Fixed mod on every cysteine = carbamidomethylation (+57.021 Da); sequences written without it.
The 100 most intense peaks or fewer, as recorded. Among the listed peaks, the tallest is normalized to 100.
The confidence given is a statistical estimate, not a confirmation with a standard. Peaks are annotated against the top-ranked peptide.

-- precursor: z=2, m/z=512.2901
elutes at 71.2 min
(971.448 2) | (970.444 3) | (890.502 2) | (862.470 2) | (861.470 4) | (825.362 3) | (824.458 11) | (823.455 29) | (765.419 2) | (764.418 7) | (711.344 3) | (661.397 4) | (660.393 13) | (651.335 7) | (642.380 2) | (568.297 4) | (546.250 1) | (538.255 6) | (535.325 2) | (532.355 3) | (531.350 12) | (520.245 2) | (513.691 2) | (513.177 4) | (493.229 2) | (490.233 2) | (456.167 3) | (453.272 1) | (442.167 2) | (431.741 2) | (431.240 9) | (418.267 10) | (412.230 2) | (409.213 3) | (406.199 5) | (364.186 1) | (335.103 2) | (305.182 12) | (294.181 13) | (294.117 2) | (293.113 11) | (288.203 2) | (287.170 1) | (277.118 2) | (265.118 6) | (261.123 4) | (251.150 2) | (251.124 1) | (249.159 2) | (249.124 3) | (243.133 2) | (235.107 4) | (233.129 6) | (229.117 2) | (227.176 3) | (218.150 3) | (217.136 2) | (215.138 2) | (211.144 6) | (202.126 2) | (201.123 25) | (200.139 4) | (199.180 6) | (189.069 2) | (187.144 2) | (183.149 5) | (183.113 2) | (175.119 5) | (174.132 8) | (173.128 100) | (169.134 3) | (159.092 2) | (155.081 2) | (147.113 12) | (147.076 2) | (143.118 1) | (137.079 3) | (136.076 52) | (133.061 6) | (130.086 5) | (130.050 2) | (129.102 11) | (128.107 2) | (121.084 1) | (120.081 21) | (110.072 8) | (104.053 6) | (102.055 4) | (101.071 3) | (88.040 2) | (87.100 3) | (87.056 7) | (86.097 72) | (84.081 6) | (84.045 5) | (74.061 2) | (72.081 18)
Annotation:
147.113,y1
218.150,y2
305.182,y3
418.267,y4
531.350,y5
660.393,y6
823.455,y7
412.230,y7++
201.123,b2
364.186,b3
493.229,b4
129.102,y1-H2O
130.086,y1-NH3
200.139,y2-H2O
287.170,y3-H2O
642.380,y6-H2O
183.113,b2-H2O
173.128,a2
199.180,int(IL-CO)
215.138,int(EI-CO)
227.176,int(IL)
243.133,int(EI)
265.118,int(YE-CO)
293.113,int(YE)
406.199,int(LYE)
84.045,imm E-H2O
84.081,imm K-NH3
86.097,imm L/I
102.055,imm E
136.076,imm Y
87.100,imm L/I 13C
137.079,imm Y 13C
174.132,a2 13C
202.126,b2 13C
294.117,int(YE) 13C
532.355,y5 13C
661.397,y6 13C
824.458,y7 13C
Leading candidate: SLYEILSAK
Reliability: secure
Modifications: none; Calculated monoisotopic mass: 1022.5648 Da; Intensity explained: 66%; Source protein: Coiled-coil protein (GL50803_0015591, A0A644F565); Protein positions: 1565-1573; Neutral mass: 1022.566 Da; Residues the ladder does not order: S1-L2

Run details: Taxon: Giardia lamblia ATCC 50803. Conditions of this sample: material: trophozoite cells; medium: TYI-S-33; strain: WB-C6; genotype: parental, metronidazole sensitive. Proteins were cut into peptides with trypsin. MS/MS on Q Exactive Plus, fragmentation by HCD.